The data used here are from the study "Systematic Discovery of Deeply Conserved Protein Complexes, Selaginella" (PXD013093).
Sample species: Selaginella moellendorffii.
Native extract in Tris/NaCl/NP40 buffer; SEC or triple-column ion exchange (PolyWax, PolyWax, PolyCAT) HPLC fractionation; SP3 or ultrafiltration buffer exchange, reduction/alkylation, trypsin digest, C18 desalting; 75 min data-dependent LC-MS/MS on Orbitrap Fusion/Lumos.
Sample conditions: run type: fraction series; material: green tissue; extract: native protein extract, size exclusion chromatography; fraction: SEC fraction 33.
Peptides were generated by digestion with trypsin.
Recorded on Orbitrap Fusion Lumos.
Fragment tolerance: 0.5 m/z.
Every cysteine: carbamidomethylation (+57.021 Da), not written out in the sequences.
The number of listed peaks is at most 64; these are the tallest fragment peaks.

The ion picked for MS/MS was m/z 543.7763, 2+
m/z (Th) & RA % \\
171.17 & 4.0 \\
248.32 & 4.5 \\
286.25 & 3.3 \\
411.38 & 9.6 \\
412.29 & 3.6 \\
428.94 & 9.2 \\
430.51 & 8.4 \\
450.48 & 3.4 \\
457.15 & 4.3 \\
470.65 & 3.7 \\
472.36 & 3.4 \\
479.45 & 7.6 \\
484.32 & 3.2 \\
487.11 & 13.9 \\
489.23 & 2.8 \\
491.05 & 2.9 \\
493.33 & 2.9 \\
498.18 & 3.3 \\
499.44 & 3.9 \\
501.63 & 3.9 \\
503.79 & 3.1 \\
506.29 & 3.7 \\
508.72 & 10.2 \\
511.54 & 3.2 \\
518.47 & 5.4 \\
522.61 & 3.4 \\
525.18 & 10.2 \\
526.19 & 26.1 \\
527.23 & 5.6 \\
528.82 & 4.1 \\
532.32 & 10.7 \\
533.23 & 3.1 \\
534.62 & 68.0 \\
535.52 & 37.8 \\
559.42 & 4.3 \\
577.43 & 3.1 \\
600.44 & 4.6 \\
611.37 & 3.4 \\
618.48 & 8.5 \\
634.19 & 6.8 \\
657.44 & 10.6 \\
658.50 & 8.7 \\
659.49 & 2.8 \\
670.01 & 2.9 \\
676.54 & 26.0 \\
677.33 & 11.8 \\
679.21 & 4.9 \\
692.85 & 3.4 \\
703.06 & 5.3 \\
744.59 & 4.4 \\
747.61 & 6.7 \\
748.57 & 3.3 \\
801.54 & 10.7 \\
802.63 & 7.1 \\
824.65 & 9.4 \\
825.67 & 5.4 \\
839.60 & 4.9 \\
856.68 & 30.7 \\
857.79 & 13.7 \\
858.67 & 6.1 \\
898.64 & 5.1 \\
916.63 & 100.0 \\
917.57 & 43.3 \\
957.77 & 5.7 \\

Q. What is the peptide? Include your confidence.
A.
  AVDGSFVYTK [secure, 99%]

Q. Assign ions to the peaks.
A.
b2+: 171.17
y2+: 248.32
b3+: 286.25
y3+: 411.38
b5+: 430.51
y4-NH3+: 493.33
y9++: 508.72
precursor-H2O++: 534.62
b6-H2O+: 559.42
b6+: 577.43
y5+: 657.44
b7+: 676.54
y6+: 744.59
y7+: 801.54
y7+ isotope: 802.63
b8+: 839.60
y8-H2O+: 898.64
y8+: 916.63
y8+ isotope: 917.57

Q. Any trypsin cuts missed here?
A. The peptide contains none.

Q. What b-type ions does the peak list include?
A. b2, b3, b5, b6, b7 and b8.

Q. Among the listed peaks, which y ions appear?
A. y2, y3, y5, y6, y7, y8 and y9.

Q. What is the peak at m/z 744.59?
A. It is y6+ at m/z 744.59: the last 6 residues (SFVYTK), charge 1+.